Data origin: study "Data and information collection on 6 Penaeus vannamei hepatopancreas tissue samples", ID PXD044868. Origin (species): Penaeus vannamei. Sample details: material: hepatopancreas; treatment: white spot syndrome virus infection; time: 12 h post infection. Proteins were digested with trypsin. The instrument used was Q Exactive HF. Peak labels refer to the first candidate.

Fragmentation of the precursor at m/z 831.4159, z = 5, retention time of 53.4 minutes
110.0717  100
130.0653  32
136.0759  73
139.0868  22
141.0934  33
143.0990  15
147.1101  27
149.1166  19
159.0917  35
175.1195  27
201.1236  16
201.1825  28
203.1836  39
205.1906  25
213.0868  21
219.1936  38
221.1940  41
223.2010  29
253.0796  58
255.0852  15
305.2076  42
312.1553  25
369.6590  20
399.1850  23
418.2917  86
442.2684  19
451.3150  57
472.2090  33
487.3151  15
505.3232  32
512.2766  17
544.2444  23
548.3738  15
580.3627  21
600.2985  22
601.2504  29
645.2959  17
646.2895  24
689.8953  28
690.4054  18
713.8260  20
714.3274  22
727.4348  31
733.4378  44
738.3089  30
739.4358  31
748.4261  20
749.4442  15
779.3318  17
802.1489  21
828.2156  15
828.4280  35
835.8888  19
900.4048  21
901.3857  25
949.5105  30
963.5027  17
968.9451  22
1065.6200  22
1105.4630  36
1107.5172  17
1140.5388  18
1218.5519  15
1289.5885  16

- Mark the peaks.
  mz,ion
175.1195,y1 +R
472.2090,y3 +HC(cam)
601.2504,y4 +E
738.3089,y5 +H
369.6590,y5++
901.3857,y6 +Y
1105.4630,y8 +GF
1218.5519,y9 +I
1289.5885,y10 +A
645.2959,y10++
713.8260,y11++ +H
779.3318,y12++ +M
835.8888,y13++ +L
900.4048,y14++ +E
968.9451,y15++ +H
646.2895,y15+++
418.2917,b1 +(itraq8)-L
505.3232,b2 +S
733.4378,b4 +LD
949.5105,b6 +TN(deam)
828.4280,b17+++
487.3151,b2-H2O
201.1236,SL internal
110.0717,immonium H
136.0759,immonium Y
714.3274,y11++ iso1

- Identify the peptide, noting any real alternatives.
  (itraq8)-LSLDTN(deam)GC(cam)IYK(itraq8)GTAIHELMHAIGFYHEHC(cam)R (prob. 0.95)

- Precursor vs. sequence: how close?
  Theoretical m/z = 831.4191, thus error = -3.9 ppm.

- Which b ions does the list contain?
  b1, b2, b4, b6 and b17.

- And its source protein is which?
  Metalloendopeptidase (C7M84_020532, A0A3R7QAF3), residues 136 to 165.